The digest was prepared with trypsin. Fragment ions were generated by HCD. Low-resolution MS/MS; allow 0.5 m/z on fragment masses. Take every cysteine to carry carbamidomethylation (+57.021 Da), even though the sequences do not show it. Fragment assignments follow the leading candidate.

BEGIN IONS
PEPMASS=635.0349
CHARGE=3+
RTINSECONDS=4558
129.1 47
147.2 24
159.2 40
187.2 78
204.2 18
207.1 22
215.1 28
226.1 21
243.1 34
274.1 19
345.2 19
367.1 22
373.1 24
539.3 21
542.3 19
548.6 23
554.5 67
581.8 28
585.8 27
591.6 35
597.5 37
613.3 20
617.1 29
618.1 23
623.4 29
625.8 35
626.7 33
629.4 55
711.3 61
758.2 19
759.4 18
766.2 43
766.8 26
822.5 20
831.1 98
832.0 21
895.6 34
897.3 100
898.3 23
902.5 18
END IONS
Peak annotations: 147.2 [y1 +K] | 373.1 [y3 +IL] | 187.2 [y3(2+)] | 902.5 [y9] | 581.8 [y11(2+) +PY] | 766.8 [y14(2+) +ELK] | 831.1 [y15(2+) +K] | 554.5 [y15(3+)] | 895.6 [y16(2+) +E] | 597.5 [y16(3+)] | 243.1 [b2 +IE] | 613.3 [b5 +KEL] | 617.1 [b11(2+)] | 766.2 [b14(2+) +AIN] | 129.1 [y1-H2O] | 215.1 [a2] | 629.4 [prec-H2O(3+)]
Matches:
1) IEKELKPYGSSAINILK | 99%
Calculated monoisotopic mass: 1902.0826 Da
Error: +0.1 ppm
Intensity explained: 51%
Order not fixed by the main ion series: E4-L5, P7-Y8, G9-S11, A12-N14